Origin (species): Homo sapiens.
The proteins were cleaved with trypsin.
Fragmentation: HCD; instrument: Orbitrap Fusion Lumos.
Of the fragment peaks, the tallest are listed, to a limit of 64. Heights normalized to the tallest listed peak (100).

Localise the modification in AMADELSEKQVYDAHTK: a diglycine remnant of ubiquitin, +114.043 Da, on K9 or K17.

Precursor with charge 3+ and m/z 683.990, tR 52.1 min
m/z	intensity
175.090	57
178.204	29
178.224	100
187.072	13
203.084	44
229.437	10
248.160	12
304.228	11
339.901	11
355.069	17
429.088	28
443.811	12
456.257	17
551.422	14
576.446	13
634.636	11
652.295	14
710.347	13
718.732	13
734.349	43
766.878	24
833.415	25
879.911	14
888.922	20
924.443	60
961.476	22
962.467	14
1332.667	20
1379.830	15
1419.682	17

The site turns out to be K9: AMADELSEK[+114.0429]QVYDAHTK. With the modification on K9 there is a fit to y_6+ at 734.349, y_7+ at 833.415 and y_8+ at 961.476; with it on K17 there is not.

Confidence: 99%
Peak identities: 175.090 a_2+, 187.072 AD internal, 203.084 b_2+, 248.160 y_2+, 456.257 y_4+, 710.347 y_11++, 734.349 y_6+, 766.878 y_12++, 833.415 y_7+, 879.911 y_14-H2O++, 888.922 y_14++, 924.443 y_15++, 961.476 y_8+, 1332.667 y_10+, 1419.682 y_11+